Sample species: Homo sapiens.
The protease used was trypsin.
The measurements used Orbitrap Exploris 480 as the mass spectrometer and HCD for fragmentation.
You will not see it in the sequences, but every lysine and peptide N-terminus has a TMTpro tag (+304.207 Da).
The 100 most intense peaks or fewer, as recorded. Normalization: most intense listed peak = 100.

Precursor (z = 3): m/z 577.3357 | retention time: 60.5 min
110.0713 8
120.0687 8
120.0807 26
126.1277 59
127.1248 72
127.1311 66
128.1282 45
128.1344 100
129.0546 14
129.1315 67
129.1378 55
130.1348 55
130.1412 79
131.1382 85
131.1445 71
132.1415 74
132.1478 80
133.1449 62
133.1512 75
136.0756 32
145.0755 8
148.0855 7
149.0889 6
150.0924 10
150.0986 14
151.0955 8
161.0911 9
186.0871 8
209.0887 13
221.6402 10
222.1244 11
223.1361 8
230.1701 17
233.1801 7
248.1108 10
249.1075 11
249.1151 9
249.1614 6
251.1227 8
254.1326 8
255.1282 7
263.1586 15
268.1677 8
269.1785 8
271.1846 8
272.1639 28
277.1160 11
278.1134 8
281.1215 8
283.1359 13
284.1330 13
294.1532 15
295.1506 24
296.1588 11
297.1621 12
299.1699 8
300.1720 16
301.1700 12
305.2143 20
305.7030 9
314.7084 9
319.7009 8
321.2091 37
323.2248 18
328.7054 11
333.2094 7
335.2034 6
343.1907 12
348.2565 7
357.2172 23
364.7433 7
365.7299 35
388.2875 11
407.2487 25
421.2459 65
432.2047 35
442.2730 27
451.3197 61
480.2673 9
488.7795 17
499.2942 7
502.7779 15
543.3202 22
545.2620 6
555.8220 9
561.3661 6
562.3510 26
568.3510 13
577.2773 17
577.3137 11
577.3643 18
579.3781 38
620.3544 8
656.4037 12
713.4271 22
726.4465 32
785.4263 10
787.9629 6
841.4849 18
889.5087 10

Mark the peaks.
y(1) (451.3197), y(2) (579.3781), y(3) (726.4465), y(4) (889.5087), b(1) (442.2730), b(1)^2+ (221.6402), b(2) (543.3202), b(2)^2+ (272.1639), b(3) (656.4037), b(3)^2+ (328.7054), b(4) (713.4271), b(4)^2+ (357.2172), b(5) (841.4849), b(5)^2+ (421.2459), b(6)^2+ (502.7779), y(2)-18 (561.3661), y(2)-17 (562.3510), b(2)-18^2+ (263.1586), b(3)-18^2+ (319.7009), GQ internal (186.0871), LGQ internal (299.1699), immonium H (110.0713), immonium F (120.0807), immonium Y (136.0756), tag ion (305.2143), tag reporter (126.1277), tag reporter (127.1248), tag reporter (127.1311), tag reporter (128.1282), tag reporter (128.1344), tag reporter (129.1315), tag reporter (129.1378), tag reporter (130.1348), tag reporter (130.1412), tag reporter (131.1382), tag reporter (131.1445), tag reporter (132.1415), tag reporter (132.1478), tag reporter (133.1449), tag reporter (133.1512)

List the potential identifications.
HTLGQYFQK
Match confidence: almost certain, 99%

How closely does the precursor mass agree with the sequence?
Referenced to the computed m/z of 577.3342, the error is +2.6 ppm.

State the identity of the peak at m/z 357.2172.
The ion b(4)^2+ gives the peak at m/z 357.2172; it corresponds to the first 4 residues (HTLG), charge 2+.

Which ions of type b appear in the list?
b1, b2, b3, b4, b5 and b6.

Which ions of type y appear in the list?
y1, y2, y3 and y4.